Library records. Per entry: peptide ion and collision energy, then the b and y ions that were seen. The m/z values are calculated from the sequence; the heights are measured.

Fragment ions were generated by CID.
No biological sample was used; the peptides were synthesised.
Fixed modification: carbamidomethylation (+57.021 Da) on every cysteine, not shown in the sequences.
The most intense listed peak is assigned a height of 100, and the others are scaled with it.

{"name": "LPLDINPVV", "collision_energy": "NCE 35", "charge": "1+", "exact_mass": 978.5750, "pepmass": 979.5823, "mz_values": [314.207, 324.228, 428.250, 439.255, 541.334, 552.339, 656.361, 666.382, 763.435, 769.445, 862.503, 866.498], "intensity_values": [5, 3, 13, 26, 2, 20, 1, 100, 6, 2, 49, 6], "ann": ["y3", "b3", "y4", "b4", "y5", "b5", "y6", "b6", "b7", "y7", "b8", "y8"]}

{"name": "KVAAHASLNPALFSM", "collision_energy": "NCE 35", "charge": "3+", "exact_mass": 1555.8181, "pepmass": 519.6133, "mz_values": [150.058, 150.108, 228.171, 237.090, 254.156, 289.674, 299.208, 333.190, 370.245, 384.159, 389.732, 446.754, 495.280, 497.243, 530.799, 568.280, 578.341, 587.341, 594.298, 629.816, 660.875, 665.333, 665.335, 665.373, 704.391, 714.869, 778.457, 779.376, 892.460, 892.500, 979.492, 989.553, 1050.529, 1060.590, 1173.674], "intensity_values": [2, 2, 1, 24, 1, 1, 1, 1, 1, 13, 1, 11, 1, 3, 10, 1, 1, 49, 1, 1, 85, 4, 4, 4, 100, 1, 1, 1, 1, 1, 1, 1, 1, 1, 1], "ann": ["y1", "b3++", "b2", "y2", "b5++", "b6++", "b3", "b7++", "b4", "y3", "b8++", "b9++", "b10++", "y4", "b11++", "y5", "b6", "b12++", "y11++", "y12++", "b13++", "y6", "y13++", "b7", "b14++", "y14++", "b8", "y7", "y8", "b9", "y9", "b10", "y10", "b11", "b12"]}

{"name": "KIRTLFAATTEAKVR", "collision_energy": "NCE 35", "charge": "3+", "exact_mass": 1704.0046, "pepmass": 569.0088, "mz_values": [175.119, 237.163, 242.186, 250.171, 274.187, 301.685, 306.713, 352.208, 380.247, 398.287, 402.282, 402.732, 415.766, 438.251, 451.285, 473.319, 499.335, 501.808, 552.332, 602.362, 612.419, 616.854, 652.372, 654.370, 703.410, 716.420, 732.420, 759.488, 765.954, 788.962, 804.457, 830.525, 875.495, 901.562, 946.532, 1002.609, 1093.600, 1103.657, 1206.684, 1232.700, 1303.737, 1307.732], "intensity_values": [20, 4, 3, 1, 14, 4, 11, 23, 13, 10, 63, 63, 30, 33, 57, 84, 11, 45, 92, 80, 18, 19, 18, 8, 100, 27, 20, 18, 35, 15, 61, 28, 23, 40, 9, 9, 2, 1, 1, 1, 1, 1], "ann": ["y1", "y4++", "b2", "b4++", "y2", "y5++", "b5++", "y6++", "b6++", "b3", "y3", "y7++", "b7++", "y8++", "b8++", "y4", "b4", "b9++", "b10++", "y5", "b5", "b11++", "b12++", "y12++", "y6", "b13++", "y13++", "b6", "b14++", "y14++", "y7", "b7", "y8", "b8", "y9", "b9", "y10", "b10", "y11", "b11", "b12", "y12"]}

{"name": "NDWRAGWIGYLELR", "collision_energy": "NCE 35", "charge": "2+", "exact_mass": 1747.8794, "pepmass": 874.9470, "mz_values": [288.203, 416.156, 417.246, 432.253, 443.701, 500.243, 525.293, 528.754, 530.330, 572.258, 589.322, 610.286, 643.295, 667.372, 693.393, 700.316, 731.349, 750.414, 760.412, 787.891, 863.499, 886.395, 999.480, 1049.578, 1056.501, 1106.599, 1177.636, 1219.564, 1332.648, 1333.738, 1461.691, 1574.775], "intensity_values": [3, 1, 1, 1, 1, 1, 1, 1, 1, 1, 1, 1, 1, 1, 1, 1, 1, 2, 100, 1, 1, 1, 1, 1, 1, 1, 2, 1, 1, 1, 3, 1], "ann": ["y2", "b3", "y3", "y7++", "b7++", "b8++", "y8++", "b9++", "y4", "b4", "y10++", "b10++", "b5", "y11++", "y5", "b6", "b12++", "y6", "y12++", "b13++", "y7", "b7", "b8", "y8", "b9", "y9", "y10", "b10", "b11", "y11", "b12", "b13"]}

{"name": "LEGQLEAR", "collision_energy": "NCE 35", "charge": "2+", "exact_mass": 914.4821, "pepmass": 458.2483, "mz_values": [175.119, 243.134, 246.156, 300.155, 337.185, 375.199, 401.706, 428.214, 488.283, 541.298, 616.341, 670.341, 673.363, 741.378, 802.405], "intensity_values": [3, 37, 7, 3, 1, 15, 4, 9, 22, 4, 4, 2, 100, 3, 7], "ann": ["y1", "b2", "y2", "b3", "y6++", "y3", "y7++", "b4", "y4", "b5", "y5", "b6", "y6", "b7", "y7"]}